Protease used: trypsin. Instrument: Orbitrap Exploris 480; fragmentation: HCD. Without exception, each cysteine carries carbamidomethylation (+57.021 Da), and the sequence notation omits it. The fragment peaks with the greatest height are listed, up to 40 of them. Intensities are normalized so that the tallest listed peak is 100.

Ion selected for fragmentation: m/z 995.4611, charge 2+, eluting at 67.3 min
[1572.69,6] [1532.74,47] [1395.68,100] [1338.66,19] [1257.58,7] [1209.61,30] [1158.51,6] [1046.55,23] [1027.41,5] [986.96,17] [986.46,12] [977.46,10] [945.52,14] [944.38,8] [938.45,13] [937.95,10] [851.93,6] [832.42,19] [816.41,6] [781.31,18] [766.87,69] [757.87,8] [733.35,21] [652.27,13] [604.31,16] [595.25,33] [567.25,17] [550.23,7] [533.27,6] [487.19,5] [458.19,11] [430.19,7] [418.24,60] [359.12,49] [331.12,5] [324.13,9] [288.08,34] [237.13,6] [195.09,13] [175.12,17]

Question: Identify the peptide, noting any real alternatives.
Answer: DGDAVHGEYTLVEADGSVR 0.99

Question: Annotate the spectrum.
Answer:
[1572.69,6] [b15] [1532.74,47] [y14] [1395.68,100] [y13] [1338.66,19] [y12] [1257.58,7] [b12] [1209.61,30] [y11] [1158.51,6] [b11] [1046.55,23] [y10] [1027.41,5] [b10-H2O] [986.96,17] [prec-NH3^2] [986.46,12] [prec-H2O^2] [977.46,10] [?] [945.52,14] [?] [944.38,8] [b9] [938.45,13] [y18^2+i] [937.95,10] [y18^2] [851.93,6] [y16^2] [832.42,19] [y8] [816.41,6] [y15^2] [781.31,18] [b8] [766.87,69] [y14^2] [757.87,8] [y14-H2O^2] [733.35,21] [y7] [652.27,13] [b7] [604.31,16] [y6] [595.25,33] [b6] [567.25,17] [a6] [550.23,7] [?] [533.27,6] [y5] [487.19,5] [int. HGEY] [458.19,11] [b5] [430.19,7] [a5] [418.24,60] [y4] [359.12,49] [b4] [331.12,5] [a4] [324.13,9] [int. HGE] [288.08,34] [b3] [237.13,6] [int. VH] [195.09,13] [int. HG] [175.12,17] [y1]

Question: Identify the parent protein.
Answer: Putative cuticle protein (BmorCPR101, C0H6U3), residues 168 to 186 (not unique: other genes encoding it, 2).

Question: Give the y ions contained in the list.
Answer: y1, y4, y5, y6, y7, y8, y10, y11, y12, y13, y14, y15, y16 and y18.

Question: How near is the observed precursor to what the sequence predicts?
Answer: 0.0 ppm, based on a calculated m/z of 995.4611.

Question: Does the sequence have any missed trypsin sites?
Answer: No missed cleavages.